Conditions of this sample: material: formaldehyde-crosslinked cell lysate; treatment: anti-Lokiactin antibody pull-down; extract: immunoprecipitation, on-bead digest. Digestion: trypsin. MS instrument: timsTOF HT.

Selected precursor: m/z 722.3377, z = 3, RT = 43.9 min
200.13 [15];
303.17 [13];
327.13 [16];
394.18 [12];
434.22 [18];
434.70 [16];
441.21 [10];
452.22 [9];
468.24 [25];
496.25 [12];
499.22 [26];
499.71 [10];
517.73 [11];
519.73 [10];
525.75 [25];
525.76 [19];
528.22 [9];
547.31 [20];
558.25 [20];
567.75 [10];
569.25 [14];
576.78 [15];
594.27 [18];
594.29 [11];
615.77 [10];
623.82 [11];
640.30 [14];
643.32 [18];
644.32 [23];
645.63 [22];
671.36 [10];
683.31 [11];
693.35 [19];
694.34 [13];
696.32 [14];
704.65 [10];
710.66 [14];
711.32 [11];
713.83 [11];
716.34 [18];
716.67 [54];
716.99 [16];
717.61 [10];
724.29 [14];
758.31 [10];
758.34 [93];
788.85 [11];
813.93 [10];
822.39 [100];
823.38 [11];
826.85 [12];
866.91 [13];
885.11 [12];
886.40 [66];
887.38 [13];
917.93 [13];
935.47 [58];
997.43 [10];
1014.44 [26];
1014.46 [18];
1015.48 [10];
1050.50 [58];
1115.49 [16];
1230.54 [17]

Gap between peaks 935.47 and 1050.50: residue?
For a gap of 115.03, the match is aspartate (D), with residue mass 115.03.

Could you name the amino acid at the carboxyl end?
Lysine [K].

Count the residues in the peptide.
A total of 18 residues.

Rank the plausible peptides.
VNHGWVEIDTQQDFDYAK
Conf.: 99%
Runners-up: none close

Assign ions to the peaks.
[(496.25, "y4"), (643.32, "y5"), (758.34, "y6"), (886.40, "y7"), (1014.46, "y8"), (1115.49, "y9"), (558.25, "y9(2+)"), (1230.54, "y10"), (615.77, "y10(2+)"), (594.27, "b5"), (693.35, "b6"), (822.39, "b7"), (935.47, "b8"), (468.24, "b8(2+)"), (1050.50, "b9"), (525.75, "b9(2+)"), (640.30, "b11(2+)"), (434.70, "y7-H2O(2+)"), (997.43, "y8-NH3"), (499.22, "y8-NH3(2+)"), (826.85, "b14-NH3(2+)"), (716.34, "precursor-H2O(3+)"), (716.67, "precursor-NH3(3+)")]